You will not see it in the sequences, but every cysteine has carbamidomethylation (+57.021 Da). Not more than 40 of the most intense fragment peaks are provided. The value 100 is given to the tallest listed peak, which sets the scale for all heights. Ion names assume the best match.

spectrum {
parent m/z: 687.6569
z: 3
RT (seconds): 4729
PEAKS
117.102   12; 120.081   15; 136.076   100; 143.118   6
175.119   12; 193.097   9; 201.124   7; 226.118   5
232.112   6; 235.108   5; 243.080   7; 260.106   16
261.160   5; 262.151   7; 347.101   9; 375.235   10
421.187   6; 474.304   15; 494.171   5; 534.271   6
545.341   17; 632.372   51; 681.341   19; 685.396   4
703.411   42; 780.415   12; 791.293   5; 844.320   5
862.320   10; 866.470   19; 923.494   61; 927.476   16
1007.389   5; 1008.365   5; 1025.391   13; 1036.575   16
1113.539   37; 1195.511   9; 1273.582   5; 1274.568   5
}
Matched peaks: 175.119 y1, 262.151 y2, 375.235 y3, 474.304 y4, 545.341 y5, 632.372 y6, 703.411 y7, 866.470 y8, 923.494 y9, 1036.575 y10, 791.293 b7, 862.320 b8, 1025.391 b9, 685.396 y7-H2O, 844.320 b8-H2O, 1008.365 b9-NH3, 201.124 a2, 235.108 AY internal, 136.076 Imm-Y
Leading candidate: IDSDMNDAYLGYASAVISR, confident
Modified residues: none
Chemical formula: C88H137N23O32S
Theoretical neutral mass: 2059.9521 Da
Bonds covered: 12 of 18
Residues the ladder does not order: I1-D7
Probably mixed in: VCGEFVFLMDR (2+), giving 260.106 b2, 421.187 y3, 534.271 y4, 681.341 y5, 927.476 y7, 1113.539 y9

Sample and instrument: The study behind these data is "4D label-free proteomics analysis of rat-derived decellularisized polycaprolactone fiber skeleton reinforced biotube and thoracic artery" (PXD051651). Sample origin: Rattus norvegicus. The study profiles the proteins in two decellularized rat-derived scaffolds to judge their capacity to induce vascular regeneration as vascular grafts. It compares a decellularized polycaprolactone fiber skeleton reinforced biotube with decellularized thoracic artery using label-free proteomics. Sample conditions: material: decellularized polycaprolactone fiber reinforced biotube. The digesting enzyme was trypsin. Fragment spectra were generated by HCD and measured on Orbitrap Fusion.